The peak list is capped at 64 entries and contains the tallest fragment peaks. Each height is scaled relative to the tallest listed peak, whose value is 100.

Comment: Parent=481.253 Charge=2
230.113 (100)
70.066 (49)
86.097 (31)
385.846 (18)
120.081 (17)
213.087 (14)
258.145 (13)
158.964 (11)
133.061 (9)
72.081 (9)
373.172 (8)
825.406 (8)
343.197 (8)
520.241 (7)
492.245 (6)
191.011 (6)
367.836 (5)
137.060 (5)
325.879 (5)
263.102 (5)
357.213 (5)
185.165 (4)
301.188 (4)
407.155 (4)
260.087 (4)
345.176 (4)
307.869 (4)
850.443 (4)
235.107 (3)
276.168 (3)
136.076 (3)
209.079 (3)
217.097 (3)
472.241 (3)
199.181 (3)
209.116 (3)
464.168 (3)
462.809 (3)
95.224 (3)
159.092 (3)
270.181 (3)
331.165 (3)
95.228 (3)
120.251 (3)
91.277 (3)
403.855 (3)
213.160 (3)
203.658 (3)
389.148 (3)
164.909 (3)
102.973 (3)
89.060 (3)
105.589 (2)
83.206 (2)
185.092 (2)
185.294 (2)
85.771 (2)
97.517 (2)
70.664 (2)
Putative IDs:
1. FDSGLVLPN, probability 99%
Calculated mass: 960.4916 Da
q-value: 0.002
Protein match: Cupredoxin (NCAV_1650, A0A2K5AT37)
Residues: 109-117
Organism: Candidatus Nitrosocaldus
Neutral mass: 960.491 Da
Cleavage: one end was not made by the enzyme
Order taken from the database: F1-D2, S3-G4
Peak identities:
immonium P	70.066
immonium V	72.081
immonium L/I	86.097
immonium F	120.081
y1	133.061
LV-CO internal	185.165
y2-NH3	213.087
LV internal	213.160
y2	230.113
a2	235.107
SGL internal	258.145
DSG internal	260.087
b2	263.102
GLV internal	270.181
y3	343.197
SGLV internal	357.213
DSGL internal	373.172
b4-H2O	389.148
b4	407.155
a5	492.245
b5	520.241

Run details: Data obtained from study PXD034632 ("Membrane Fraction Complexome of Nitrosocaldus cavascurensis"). Sample: Candidatus Nitrosocaldus cavascurensis. Conditions of this sample: material: cell membrane fraction; medium: freshwater medium with 1 mM ammonium chloride and 1 mM pyruvate; setting: bioreactor batch culture at 68 °C, pH 7.0; extract: n-dodecyl-beta-D-maltoside solubilized membrane proteins, blue-native PAGE gel bands. Cleaved with trypsin. Instrument = Q Exactive HF. These are deconvoluted peaks, so an ion of higher charge, the precursor included, can appear at its 1+ m/z.